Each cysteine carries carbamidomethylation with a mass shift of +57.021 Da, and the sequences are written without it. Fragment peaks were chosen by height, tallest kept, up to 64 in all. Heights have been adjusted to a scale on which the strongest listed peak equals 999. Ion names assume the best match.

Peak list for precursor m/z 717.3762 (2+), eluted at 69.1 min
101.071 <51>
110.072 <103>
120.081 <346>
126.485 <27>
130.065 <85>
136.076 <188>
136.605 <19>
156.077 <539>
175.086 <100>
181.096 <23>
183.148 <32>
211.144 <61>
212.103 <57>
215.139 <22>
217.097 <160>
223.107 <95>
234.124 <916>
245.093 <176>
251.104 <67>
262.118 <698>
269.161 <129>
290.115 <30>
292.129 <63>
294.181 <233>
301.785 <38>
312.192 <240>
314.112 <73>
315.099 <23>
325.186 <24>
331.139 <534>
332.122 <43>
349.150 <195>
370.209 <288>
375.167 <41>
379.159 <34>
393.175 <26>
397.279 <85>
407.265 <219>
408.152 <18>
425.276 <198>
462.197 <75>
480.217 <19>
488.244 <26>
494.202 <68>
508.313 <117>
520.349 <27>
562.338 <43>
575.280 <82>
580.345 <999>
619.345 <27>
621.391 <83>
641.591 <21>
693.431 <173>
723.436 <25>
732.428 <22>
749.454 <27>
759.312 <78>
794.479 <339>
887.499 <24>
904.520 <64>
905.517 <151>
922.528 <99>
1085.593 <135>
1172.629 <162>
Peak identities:
ion	m/z
y1	156.077
y2	269.161
y3	370.209
y5	580.345
y6	693.431
y7	794.479
y8	922.528
y9	1085.593
y10	1172.629
b2	262.118
b3	349.150
y5-H2O	562.338
y8-H2O	904.520
y8-NH3	905.517
b2-NH3	245.093
b3-H2O	331.139
b3-NH3	332.122
b4-H2O	494.202
a2	234.124
int(LP-CO)	183.148
int(LP)	211.144
int(TL)	215.139
int(SY-CO)	223.107
int(SY)	251.104
int(YQ)	292.129
int(TLP-H2O)	294.181
int(TLP)	312.192
int(YQT-H2O)	375.167
int(SYQ)	379.159
int(YQT)	393.175
int(TLPI)	425.276
immonium Q	101.071
immonium H	110.072
immonium F	120.081
immonium Y	136.076
Ranked matches:
* NFSYQTLPITIH [99%]
Modifications: none
Calculated monoisotopic mass: 1432.7351 Da
Precursor mass error: +1.9 ppm
Matched intensity: 82%
Backbone bonds with an ion: 9 of 11
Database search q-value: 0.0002
Source protein: 7alpha-cephem-methoxylase P8 chain (SMACR_02342, A0A8S8ZXA4)
Position in protein: 51-62
Taxon: Sordaria macrospora
Neutral mass: 1432.738 Da
Specificity: one end was not made by the enzyme

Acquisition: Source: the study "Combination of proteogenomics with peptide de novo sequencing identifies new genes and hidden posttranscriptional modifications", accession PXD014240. Source organism: Sordaria macrospora. Conditions of this sample: strain: R19027 (wild type); genotype: wild type; genome: PRJNA391581; material: mycelium; time: 7 days; medium: BMM liquid medium; method: trypsin digestion, pH 8. Proteolysis was carried out with trypsin.